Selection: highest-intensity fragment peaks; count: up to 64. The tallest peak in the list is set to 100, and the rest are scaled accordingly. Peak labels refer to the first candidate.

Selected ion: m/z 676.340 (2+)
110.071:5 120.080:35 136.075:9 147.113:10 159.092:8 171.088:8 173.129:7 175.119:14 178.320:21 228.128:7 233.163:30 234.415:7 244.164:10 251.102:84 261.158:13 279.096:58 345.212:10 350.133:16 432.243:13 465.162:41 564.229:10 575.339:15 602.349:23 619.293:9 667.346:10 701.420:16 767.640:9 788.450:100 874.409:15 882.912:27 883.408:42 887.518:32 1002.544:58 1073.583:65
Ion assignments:
| m/z | ion |
|---|---|
| 147.113 | y1 +K |
| 244.164 | y2 +P |
| 345.212 | y3 +T |
| 432.243 | y4 +S |
| 602.349 | y6 +AV |
| 701.420 | y7 +V |
| 788.450 | y8 +S |
| 887.518 | y9 +V |
| 1002.544 | y10 +D |
| 1073.583 | y11 +A |
| 279.096 | b2 +DY |
| 350.133 | b3 +A |
| 465.162 | b4 +D |
| 564.229 | b5 +V |
| 251.102 | a2 |
| 136.075 | immonium Y |
Peptide: DYADVSVAVSTPK, confident, 99%
Cleavages seen: 10 of 12; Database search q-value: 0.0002; Order not fixed by the main ion series: D1-Y2, A8-V9

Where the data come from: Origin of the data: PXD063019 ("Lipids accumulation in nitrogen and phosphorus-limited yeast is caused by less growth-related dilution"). Organisms in this study: Yarrowia lipolytica and Rhodotorula toruloides. Cryomilled cells lysed in SDS, reduced, NEM-alkylated, methanol-chloroform precipitated, UPS2 spiked, LysC/trypsin digested, medium-pH reverse-phase fractionated into 24 fractions; label-free DDA on nLC-1200 with Orbitrap Fusion Lumos, 90-min gradient. Sample details: strain: IFO0880; material: cells; method: label-free data-dependent acquisition, Orbitrap Fusion Lumos. Digestion of the proteins employed trypsin. The data were collected using HCD fragmentation.